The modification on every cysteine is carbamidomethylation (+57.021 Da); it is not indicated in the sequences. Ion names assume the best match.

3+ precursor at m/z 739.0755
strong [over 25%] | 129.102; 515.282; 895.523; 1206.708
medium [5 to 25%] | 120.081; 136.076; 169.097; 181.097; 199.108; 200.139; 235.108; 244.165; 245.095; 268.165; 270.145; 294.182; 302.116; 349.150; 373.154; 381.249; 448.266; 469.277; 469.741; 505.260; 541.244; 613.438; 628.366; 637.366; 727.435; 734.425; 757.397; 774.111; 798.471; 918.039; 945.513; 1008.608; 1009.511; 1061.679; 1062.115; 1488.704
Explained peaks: 244.165 [y2 +PK], 515.282 [y5 +PSS], 628.366 [y6 +I], 727.435 [y7 +V], 798.471 [y8 +A], 895.523 [y9 +P], 448.266 [y9++], 1008.608 [y10 +L], 1206.708 [y12 +PT], 200.139 [b2 +KA], 469.277 [b5 +PAT], 637.366 [b7 +PA], 734.425 [b8 +P], 469.741 [b10++ +M(+15.99)G], 1009.511 [b11 +A], 505.260 [b11++], 129.102 [y1-H2O], 945.513 [b11-CH4SO], 169.097 [internal AP], 181.097 [internal TP-H2O], 199.108 [internal TP], 245.095 [internal PM(+15.99)], 268.165 [internal PAV], 270.145 [internal PAT], 302.116 [internal PM(+15.99)G], 373.154 [internal APM(+15.99)G], 381.249 [internal LPAV], 541.244 [internal PAPM(+15.99)GA]
Possible sequences:
  KAPATPAPM(+15.99)GAPTLPAVIPSSPK [99%]
Mods: oxidation on M9
Formula: C100H167N25O29S
Calculated mass: 2214.2082 Da
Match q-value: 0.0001
Source protein: Nascent polypeptide-associated complex subunit alpha, muscle-specific form (NACA, E9PAV3)
Organism: Homo sapiens
Order taken from the database: K1-A2, P3-T5, P6-A7, M9-G10, P12-T13, P19-S21, P22-K23

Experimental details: Species: Homo sapiens. Conditions of this sample: material: right atrium biopsy; clinical group: mitral valve regurgitation; fraction: 5. Digestion: trypsin. The instrument was Q Exactive, and the fragmentation method was HCD.